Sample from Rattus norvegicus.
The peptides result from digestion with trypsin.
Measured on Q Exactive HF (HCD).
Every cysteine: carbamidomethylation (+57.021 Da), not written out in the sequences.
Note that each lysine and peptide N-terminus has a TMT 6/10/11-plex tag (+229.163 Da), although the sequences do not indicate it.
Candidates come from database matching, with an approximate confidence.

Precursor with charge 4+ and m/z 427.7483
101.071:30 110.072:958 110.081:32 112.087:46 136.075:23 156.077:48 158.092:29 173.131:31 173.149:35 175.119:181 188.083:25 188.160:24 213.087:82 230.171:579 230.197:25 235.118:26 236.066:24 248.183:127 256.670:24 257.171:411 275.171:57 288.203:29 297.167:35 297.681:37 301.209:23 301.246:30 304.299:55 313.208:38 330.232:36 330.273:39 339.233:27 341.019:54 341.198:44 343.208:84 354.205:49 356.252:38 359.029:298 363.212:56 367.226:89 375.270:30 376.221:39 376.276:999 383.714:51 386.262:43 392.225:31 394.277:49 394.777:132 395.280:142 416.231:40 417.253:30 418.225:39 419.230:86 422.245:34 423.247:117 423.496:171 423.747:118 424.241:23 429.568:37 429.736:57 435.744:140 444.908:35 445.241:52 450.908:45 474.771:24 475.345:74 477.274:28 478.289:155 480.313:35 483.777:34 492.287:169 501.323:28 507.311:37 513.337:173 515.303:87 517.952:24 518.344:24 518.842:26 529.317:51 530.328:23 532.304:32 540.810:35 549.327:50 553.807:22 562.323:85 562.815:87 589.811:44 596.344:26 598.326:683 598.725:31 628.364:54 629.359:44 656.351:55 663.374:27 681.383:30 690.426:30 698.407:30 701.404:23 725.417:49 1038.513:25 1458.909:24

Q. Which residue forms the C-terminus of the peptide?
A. The residue is lysine (K).

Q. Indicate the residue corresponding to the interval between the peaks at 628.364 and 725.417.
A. A gap of 97.053 fits proline (P), residue mass 97.053.

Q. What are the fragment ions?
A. 376.276 = y1, 513.337 = y2, 257.171 = y2^2+, 628.364 = y3, 725.417 = y4, 363.212 = y4^2+, 275.171 = b2^2+, 392.225 = b4^2+, 435.744 = b5^2+, 492.287 = b6^2+, 540.810 = b7^2+, 598.326 = b8^2+, 444.908 = b9^3+, 354.205 = y4-18^2+, 532.304 = b2-17, 629.359 = b3-17, 383.714 = b4-17^2+, 483.777 = b6-17^2+, 589.811 = b8-17^2+, 423.247 = parent-18^4+, 423.496 = parent-17^4+, 213.087 = int PD, 235.118 = int PH, 110.072 = imm(H), 112.087 = imm(R-17), 136.075 = imm(Y), 230.171 = intact tag, 423.747 = parent-17^4+ 13C, 445.241 = b9^3+ 13C

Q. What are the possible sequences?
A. YRPHSLPDHK
Confidence in the match: 0.99

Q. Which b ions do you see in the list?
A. b2, b4, b5, b6, b7, b8 and b9.

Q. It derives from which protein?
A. Tissue alpha-L-fucosidase (Fuca1, P17164), residues 279 to 288.